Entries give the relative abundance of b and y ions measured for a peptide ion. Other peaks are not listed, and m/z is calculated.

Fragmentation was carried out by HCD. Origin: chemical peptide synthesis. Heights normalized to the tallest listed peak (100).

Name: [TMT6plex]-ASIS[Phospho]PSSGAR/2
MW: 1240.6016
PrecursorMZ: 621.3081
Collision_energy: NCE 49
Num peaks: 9
175.12 100 y1+
246.16 8 y2+
301.21 62 b1+
303.18 15 y3+
388.24 88 b2+
390.21 16 y4+
477.24 6 y5+
501.32 25 b3+
574.29 43 y6+

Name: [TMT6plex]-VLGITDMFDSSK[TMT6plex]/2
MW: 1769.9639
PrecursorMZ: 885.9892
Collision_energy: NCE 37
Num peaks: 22
329.24 100 b1+
376.28 33 y1+
442.32 49 b2+
463.31 22 y2+
499.34 70 b3+
550.34 100 y3+
612.43 36 b4+
665.37 24 y4+
713.48 14 b5+
812.44 23 y5+
828.50 65 b6+
943.48 52 y6+
959.54 15 b7+
1058.50 18 y7+
1106.61 9 b8+
1159.55 34 y8+
1221.64 30 b9+
1272.63 8 y9+
1308.67 4 b10+
1329.66 31 y10+
1395.70 4 b11+
1442.74 34 y11+

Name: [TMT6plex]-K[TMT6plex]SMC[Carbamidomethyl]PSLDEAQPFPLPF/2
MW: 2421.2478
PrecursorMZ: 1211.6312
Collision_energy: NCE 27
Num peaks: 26
263.14 76 y2+
376.22 2 y3+
473.28 30 y4+
587.43 3 b1+
620.34 3 y5+
674.46 1 b2+
689.37 13 b8++
717.40 44 y6+
753.89 7 b9++
789.41 11 b10++
805.50 3 b3+
845.46 5 y7+
853.44 100 b11++
901.96 13 b12++
916.49 1 y8+
965.53 6 b4+
975.50 86 b13++
1024.02 9 b14++
1080.57 67 b15++
1129.09 2 b16++
1262.70 3 b7+
1377.73 8 b8+
1506.77 3 b9+
1577.81 7 b10+
1705.87 20 b11+
1949.99 5 b13+

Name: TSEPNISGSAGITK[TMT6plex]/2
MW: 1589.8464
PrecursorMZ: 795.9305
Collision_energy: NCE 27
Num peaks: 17
189.09 4 b2+
376.28 20 y1+
477.32 46 y2+
529.23 8 b5+
590.41 10 y3+
637.37 100 y11++
642.31 14 b6+
647.43 47 y4+
701.89 6 y12++
718.47 22 y5+
729.34 4 b7+
805.50 16 y6+
862.52 47 y7+
949.55 86 y8+
1062.64 11 y9+
1176.68 5 y10+
1273.73 4 y11+

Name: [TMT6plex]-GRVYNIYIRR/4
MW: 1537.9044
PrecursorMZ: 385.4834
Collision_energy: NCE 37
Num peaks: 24
175.12 100 y1+
222.15 17 b2++
222.66 6 y3++
271.68 6 b3++
287.19 7 b1+
304.19 6 y4++
331.22 6 y2+
353.22 16 b4++
360.73 9 y5++
410.24 94 b5++
417.75 14 y6++
418.25 6 y9+++
444.30 7 y3+
455.60 3 b9+++
466.78 14 b6++
499.28 25 y7++
542.36 3 b3+
548.31 11 b7++
548.82 14 y8++
604.85 2 b8++
607.37 10 y4+
705.42 5 b4+
819.47 15 b5+
932.55 2 b6+

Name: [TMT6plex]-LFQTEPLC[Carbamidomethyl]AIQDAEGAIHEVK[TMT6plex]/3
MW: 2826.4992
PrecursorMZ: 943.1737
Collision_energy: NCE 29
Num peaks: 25
343.25 20 b1+
371.23 40 y4++
376.28 60 y1+
427.77 10 y5++
475.34 40 y2+
490.32 10 b2+
491.80 20 y7++
591.84 20 y9++
604.39 50 y3+
618.38 10 b3+
719.43 10 b4+
741.45 70 y4+
848.47 100 b5+
854.53 20 y5+
925.57 10 y6+
982.59 30 y7+
1058.61 30 b7+
1111.63 20 y8+
1177.09 10 b19++
1182.67 10 y9+
1218.64 20 b8+
1289.68 40 b9+
1297.69 20 y10+
1402.76 30 b10+
1425.75 20 y11+

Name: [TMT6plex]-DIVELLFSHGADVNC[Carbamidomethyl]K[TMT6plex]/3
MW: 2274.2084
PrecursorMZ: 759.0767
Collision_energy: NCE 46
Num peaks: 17
345.20 35 b1+
376.28 20 y1+
458.28 34 b2+
536.31 13 y2+
557.35 32 b3+
650.35 14 y3+
686.39 100 b4+
749.42 8 y4+
763.91 1 b12++
799.48 57 b5+
864.44 3 y5+
912.56 21 b6+
935.48 3 y6+
992.50 11 y7+
1059.63 4 b7+
1146.66 2 b8+
1216.59 1 y9+

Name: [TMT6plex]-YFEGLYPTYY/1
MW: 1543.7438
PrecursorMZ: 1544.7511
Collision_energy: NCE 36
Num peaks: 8
345.14 4 y2+
393.23 37 b1+
540.30 22 b2+
543.24 2 y4+
669.34 42 b3+
726.37 100 b4+
839.45 40 b5+
1002.51 8 b6+